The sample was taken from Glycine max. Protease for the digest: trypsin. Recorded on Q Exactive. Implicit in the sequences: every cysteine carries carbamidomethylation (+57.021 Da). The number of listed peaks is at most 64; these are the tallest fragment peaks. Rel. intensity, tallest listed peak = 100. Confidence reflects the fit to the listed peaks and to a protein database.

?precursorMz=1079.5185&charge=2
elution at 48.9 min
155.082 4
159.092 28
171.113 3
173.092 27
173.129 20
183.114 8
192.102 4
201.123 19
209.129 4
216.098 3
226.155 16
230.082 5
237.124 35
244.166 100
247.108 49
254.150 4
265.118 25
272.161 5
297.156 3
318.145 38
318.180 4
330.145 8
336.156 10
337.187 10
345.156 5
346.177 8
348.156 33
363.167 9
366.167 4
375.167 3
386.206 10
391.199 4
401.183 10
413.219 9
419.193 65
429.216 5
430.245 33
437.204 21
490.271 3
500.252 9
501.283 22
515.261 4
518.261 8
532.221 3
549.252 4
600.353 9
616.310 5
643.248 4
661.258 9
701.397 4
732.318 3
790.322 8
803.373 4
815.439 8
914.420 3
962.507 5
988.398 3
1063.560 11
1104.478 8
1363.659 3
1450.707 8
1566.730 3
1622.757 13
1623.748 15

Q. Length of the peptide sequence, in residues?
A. 20 amino acid residues.

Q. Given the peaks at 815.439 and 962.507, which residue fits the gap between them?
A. For a gap of 147.068, the match is phenylalanine (F), with residue mass 147.068.

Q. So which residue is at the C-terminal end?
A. K (lysine).

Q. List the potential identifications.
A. {"ATYTVGDSGGWTFNTVAWPK": "confident, 99%"}

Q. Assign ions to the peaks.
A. b2-H2O (155.082), immonium W (159.092), int VA (171.113), b2 (173.092), int TV-CO (173.129), int TV-H2O (183.114), int TV (201.123), int NT (216.098), y2-H2O (226.155), int TY-CO (237.124), y2 (244.166), int TY-H2O (247.108), int TVA-H2O (254.150), int TY (265.118), int TVA (272.161), b3-H2O (318.145), b3 (336.156), int GWT (345.156), int TYT-H2O (348.156), int TFN (363.167), int TYT (366.167), int NTVA (386.206), y3-NH3 (413.219), b4-H2O (419.193), y3 (430.245), b4 (437.204), y4 (501.283), b5-H2O (518.261), y5 (600.353), y10-H2O^2 (616.310), y6 (701.397), y15-NH3^2 (803.373), y7 (815.439), y8 (962.507), y9 (1063.560), y13 (1450.707), y15 (1622.757), y15 iso1 (1623.748)